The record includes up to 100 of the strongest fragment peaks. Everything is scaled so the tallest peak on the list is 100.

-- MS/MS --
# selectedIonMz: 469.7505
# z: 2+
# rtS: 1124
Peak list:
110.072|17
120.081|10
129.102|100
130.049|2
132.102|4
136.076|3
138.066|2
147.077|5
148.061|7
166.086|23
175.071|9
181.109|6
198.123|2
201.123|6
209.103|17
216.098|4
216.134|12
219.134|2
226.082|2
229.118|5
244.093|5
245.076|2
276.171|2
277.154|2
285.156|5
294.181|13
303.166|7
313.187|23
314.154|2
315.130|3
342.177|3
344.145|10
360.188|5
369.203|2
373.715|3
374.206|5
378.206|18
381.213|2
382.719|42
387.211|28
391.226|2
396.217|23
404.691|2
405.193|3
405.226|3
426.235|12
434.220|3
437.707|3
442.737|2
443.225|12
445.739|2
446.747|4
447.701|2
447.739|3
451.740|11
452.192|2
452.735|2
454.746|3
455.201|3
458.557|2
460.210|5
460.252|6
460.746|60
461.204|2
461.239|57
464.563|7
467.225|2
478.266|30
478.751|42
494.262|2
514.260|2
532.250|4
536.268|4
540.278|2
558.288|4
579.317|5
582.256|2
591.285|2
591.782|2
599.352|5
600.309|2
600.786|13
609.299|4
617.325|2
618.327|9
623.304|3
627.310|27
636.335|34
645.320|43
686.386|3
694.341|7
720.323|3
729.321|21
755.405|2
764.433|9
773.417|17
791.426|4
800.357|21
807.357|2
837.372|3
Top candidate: SSKGTPSKF
Confidence: 99%
Modifications: none
Chemical formula: C41H67N11O14
Mass error: -0.5 ppm
Matched intensity: 56%
Cleavages seen: 8 of 8
Observed mass: 937.486 Da
Order not fixed by the main ion series: none
Peak identities: 120.081 (immonium F), 147.077 (a2), 166.086 (y1), 175.071 (b2), 198.123 (int SK-18), 216.134 (int SK), 276.171 (y2-18), 277.154 (y2-17), 285.156 (b3-18), 294.181 (y2), 303.166 (b3), 313.187 (int PSK), 342.177 (b4-18), 360.188 (b4), 373.715 (y7-18^2+), 374.206 (y7-17^2+), 378.206 (b8-18^2+), 381.213 (y3), 382.719 (y7^2+), 387.211 (b8^2+), 426.235 (y8^2+), 443.225 (b5-18), 460.252 (y4-18), 460.746 (precursor-18^2+), 461.239 (b5), 478.266 (y4), 540.278 (b6-18), 558.288 (b6), 579.317 (y5), 617.325 (a7), 618.327 (y6-18), 627.310 (b7-18), 636.335 (y6), 645.320 (b7), 755.405 (b8-18), 764.433 (y7), 773.417 (b8)

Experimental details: Sample conditions: run type: standard. Fragmented by HCD. Source: synthetic peptides.